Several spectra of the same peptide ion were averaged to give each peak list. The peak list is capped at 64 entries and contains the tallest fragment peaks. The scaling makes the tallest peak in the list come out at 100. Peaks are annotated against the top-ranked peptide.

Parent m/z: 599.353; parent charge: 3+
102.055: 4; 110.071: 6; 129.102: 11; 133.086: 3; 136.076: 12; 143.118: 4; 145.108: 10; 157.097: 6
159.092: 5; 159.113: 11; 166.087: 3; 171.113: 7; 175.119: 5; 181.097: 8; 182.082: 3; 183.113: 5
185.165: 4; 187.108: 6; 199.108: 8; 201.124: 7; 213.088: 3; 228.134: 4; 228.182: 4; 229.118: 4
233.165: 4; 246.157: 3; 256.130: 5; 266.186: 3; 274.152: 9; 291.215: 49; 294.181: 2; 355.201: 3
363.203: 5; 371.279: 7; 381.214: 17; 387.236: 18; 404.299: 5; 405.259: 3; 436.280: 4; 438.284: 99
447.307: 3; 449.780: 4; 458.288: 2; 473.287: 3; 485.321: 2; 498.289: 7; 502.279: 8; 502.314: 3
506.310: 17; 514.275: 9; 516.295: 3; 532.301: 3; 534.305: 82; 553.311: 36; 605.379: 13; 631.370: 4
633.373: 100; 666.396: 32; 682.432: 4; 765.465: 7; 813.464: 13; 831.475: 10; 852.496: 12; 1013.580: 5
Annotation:
291.215  y1
438.284  y2
553.311  y3
666.396  y4
765.465  y5
852.496  y6
274.152  b1
387.236  b2
534.305  b3
633.373  b4
831.475  b6
516.295  b3-H2O
813.464  b6-H2O
1013.580  b8-H2O
246.157  a1
506.310  a3
605.379  a4
159.113  internal-SV-CO
171.113  internal-PT-CO
181.097  internal-PT-H2O
183.113  internal-IS-H2O
187.108  internal-SV
199.108  internal-PT
201.124  internal-IS
229.118  internal-LD
498.289  internal-PTISV
102.055  imm(E)
145.108  cleaved tag
ID: [+144.1021]-ELFVPTISVLDFK[+144.1021]
Confidence in the match: near certain
Modified residues: an iTRAQ 4-plex tag on the N-terminus and an iTRAQ 4-plex tag on K13
Molecular formula: C81[13C]6H138N16[15N]2O22
Monoisotopic mass: 1795.0375 Da
Cleavages seen: 11 of 12
Source protein: Anamorsin homolog (MAL8P1.31, C0H4X5)
Protein positions: 28-40

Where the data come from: Sample species: Plasmodium falciparum. Fragmentation technique: HCD.